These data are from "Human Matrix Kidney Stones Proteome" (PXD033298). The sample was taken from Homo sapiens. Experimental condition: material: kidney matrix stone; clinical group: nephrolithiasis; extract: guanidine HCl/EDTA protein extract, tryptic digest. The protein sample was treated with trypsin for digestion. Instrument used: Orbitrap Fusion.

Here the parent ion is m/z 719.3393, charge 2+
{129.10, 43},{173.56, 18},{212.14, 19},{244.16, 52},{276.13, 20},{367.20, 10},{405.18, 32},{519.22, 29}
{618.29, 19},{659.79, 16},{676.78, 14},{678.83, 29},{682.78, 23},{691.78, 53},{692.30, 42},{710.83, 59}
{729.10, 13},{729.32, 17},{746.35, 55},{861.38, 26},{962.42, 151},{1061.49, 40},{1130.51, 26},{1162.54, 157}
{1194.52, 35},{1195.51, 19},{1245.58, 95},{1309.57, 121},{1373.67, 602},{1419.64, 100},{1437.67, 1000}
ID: KM[+15.9949]TVTDQVNC[+58.0055]PK
Probability correct: 90%
Protein: Apolipoprotein D (APOD, P05090)
Position in protein: 176-187
Organism: Homo sapiens
Interpreted peaks: y(1)-18 at 129.10 | b(2)-64 at 212.14 | y(2) at 244.16 | b(2) at 276.13 | y(3) at 405.18 | y(4) at 519.22 | y(5) at 618.29 | precursor-17(2+) at 710.83 | y(6)-17 at 729.32 | y(6) at 746.35 | y(7) at 861.38 | y(8) at 962.42 | y(9) at 1061.49 | b(10)-64 at 1130.51 | y(10) at 1162.54 | b(10) at 1194.52 | y(11)-64 at 1245.58 | y(11) at 1309.57 | precursor at 1437.67